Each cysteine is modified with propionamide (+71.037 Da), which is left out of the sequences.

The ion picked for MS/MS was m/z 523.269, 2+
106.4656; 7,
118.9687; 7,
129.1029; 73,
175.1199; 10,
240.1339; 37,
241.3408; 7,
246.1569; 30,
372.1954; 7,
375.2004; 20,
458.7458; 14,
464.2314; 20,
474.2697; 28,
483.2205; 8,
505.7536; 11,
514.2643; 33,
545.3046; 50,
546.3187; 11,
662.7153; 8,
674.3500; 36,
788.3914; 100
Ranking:
* EKNEAVEAR (confidence 99%)
PTMs: none
Formula: C42H72N14O17
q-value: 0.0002
Protein: Copper transport outer membrane protein, MctB (SAMN02745219_02225, A0A1M6I6Y3)
Precursor neutral mass: 1044.523 Da
Stretches of unproven order: none
What each peak is:
y1: 175.12
y2: 246.16
y3: 375.20
y4: 474.27
y5: 545.30
y6: 674.35
y7: 788.39
y8^2: 458.75
b2-18: 240.13
b4-18: 483.22
prec-18^2: 514.26

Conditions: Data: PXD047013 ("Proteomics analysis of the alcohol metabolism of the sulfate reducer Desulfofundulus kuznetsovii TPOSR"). The sample was taken from Desulfofundulus sp. TPOSR. Conditions of this sample: strain: TPOSR (DSM 110707); genome: GCF_011393055.1; material: cells; treatment: lactate (20 mM) as electron donor; time: mid-exponential phase. Digested with trypsin. The measurements used Orbitrap Exploris 480 as the mass spectrometer and HCD for fragmentation.